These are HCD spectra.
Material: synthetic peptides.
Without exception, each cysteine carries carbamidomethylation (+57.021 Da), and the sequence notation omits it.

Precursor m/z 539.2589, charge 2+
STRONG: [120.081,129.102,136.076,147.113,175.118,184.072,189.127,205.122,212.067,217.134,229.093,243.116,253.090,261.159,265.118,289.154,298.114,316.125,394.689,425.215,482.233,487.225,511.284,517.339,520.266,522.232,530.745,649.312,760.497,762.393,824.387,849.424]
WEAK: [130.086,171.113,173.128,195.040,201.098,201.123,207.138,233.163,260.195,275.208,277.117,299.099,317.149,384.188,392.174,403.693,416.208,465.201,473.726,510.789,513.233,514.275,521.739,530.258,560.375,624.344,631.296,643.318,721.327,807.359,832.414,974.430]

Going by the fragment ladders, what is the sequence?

In neutral form, the 2+ precursor at m/z 539.2589 has a mass of 1076.503 Da.

y series | from C-terminus | start H2O + H+ (19.018):
y1 147.113: +128.095 = K
y 520.266: +373.153 = a stretch that the mass alone does not identify
y 649.312: +129.046 = E
y 762.393: +113.081 = L/I
y 849.424: +87.031 = S
From the end of the y ladder to the whole peptide (MH+): 228.09 = maybe M + P, or N + N; order not shown

b series, N-terminal residue first, counted from a proton (1.007):
b2 229.093: +228.086 = maybe M + P, or N + N; order not shown
b3 316.125: +87.032 = S

The steps fix <gap 228.086>SLE<gap 373.153>K, where a mass stands for residues that they leave open. Read L as L or I.

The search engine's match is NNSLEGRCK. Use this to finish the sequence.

- NN: calculated 228.086, observed 228.086
- GRC[Carbamidomethyl]: calculated 373.153, observed 373.153
Total: 1076.503 Da calculated, 1076.503 Da from the precursor.

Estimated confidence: 99%
Ion assignments:
129.102  y(1)-H2O
530.745  precursor-NH3²⁺
849.424  y(7)
649.312  y(5)
229.093  b(2)
762.393  y(6)
520.266  y(4)
482.233  y(8)²⁺
425.215  y(7)²⁺
147.113  y(1)
212.067  b(2)-NH3
298.114  b(3)-H2O
316.125  b(3)
130.086  y(1)-NH3
631.296  y(5)-H2O
530.258  precursor-H2O²⁺
173.128  int(SL-CO)
299.099  b(3)-NH3
201.123  int(SL)
201.098  a(2)
473.726  y(8)-NH3²⁺
416.208  y(7)-H2O²⁺